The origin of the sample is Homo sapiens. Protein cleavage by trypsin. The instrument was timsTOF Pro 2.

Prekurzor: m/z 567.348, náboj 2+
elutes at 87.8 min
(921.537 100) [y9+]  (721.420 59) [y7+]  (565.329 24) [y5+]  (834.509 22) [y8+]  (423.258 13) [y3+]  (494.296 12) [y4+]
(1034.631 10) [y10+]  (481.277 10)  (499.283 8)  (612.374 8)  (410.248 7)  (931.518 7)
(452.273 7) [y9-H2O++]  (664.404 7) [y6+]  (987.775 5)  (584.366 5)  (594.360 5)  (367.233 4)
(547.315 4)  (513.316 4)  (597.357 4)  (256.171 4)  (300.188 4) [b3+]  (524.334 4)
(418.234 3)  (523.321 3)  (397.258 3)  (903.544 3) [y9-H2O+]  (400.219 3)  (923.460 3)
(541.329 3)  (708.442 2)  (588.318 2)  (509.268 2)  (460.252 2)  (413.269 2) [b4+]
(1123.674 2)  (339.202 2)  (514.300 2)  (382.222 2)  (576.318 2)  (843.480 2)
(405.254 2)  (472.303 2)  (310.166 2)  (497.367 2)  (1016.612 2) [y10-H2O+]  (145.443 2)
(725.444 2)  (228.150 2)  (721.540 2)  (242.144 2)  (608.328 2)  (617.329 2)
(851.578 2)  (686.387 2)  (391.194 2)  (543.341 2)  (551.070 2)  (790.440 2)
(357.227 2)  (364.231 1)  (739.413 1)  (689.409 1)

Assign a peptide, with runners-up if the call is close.
VLSLGVAALYK
Reliability: very high, 99%
Other candidates: none close

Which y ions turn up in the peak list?
y3, y4, y5, y6, y7, y8, y9 and y10.

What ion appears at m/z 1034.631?
The peak at m/z 1034.631 is y10+: the last 10 residues (LSLGVAALYK), charge 1+.

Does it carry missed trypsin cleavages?
There are none.